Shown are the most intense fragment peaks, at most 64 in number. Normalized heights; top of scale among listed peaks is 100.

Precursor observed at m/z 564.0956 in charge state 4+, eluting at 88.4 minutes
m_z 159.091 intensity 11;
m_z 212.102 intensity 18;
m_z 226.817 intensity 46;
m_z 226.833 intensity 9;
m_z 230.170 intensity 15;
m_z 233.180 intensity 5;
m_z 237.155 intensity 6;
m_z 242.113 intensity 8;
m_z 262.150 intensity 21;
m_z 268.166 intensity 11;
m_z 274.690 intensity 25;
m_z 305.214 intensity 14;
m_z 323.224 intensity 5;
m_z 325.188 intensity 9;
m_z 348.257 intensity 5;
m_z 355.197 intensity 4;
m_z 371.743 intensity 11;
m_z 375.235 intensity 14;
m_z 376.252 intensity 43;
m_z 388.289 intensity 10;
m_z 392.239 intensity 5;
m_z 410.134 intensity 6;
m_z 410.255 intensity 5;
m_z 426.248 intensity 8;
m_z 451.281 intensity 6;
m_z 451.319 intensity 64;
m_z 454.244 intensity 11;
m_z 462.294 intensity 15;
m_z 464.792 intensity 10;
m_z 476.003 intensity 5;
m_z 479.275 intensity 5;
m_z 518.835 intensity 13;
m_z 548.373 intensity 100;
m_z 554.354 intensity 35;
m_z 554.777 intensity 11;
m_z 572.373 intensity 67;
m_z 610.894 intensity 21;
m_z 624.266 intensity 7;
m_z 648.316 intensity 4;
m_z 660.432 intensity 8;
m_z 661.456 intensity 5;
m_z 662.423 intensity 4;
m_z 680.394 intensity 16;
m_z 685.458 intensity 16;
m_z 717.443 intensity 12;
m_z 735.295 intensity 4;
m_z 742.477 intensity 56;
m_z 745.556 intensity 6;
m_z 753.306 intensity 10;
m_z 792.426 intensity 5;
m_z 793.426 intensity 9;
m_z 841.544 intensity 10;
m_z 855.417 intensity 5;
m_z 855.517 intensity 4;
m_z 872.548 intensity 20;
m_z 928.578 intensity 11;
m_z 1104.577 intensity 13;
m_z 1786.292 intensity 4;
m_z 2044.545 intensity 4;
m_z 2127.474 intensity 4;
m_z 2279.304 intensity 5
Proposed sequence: (+304.21)-APVLGVSPGLWPNLPK(+304.21) (99%)
Modifications: a TMTpro tag on the N-terminus and a TMTpro tag on K16; Molecular formula: C95[13C]14H175N21[15N]4O25; Monoisotopic mass: 2252.3542 Da; Explained intensity: 55%; Bond coverage: 10 of 15; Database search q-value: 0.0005
Annotated peaks: y_1 (451.32) | y_2 (548.37) | y_2++ (274.69) | y_3 (661.46) | y_5 (872.55) | b_1 (376.25) | b_3 (572.37) | b_4 (685.46) | b_5 (742.48) | b_6 (841.54) | b_7 (928.58) | a_1 (348.26) | internal PN (212.10) | internal SPG (242.11) | internal PGL (268.17) | internal PNL (325.19) | internal SPGL (355.20) | internal PGLW (454.24) | imm. W (159.09) | intact tag (305.21)

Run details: organism=Bdellovibrio bacteriovorus HD100. Cleavage enzyme: trypsin. Acquired on Orbitrap Fusion Lumos.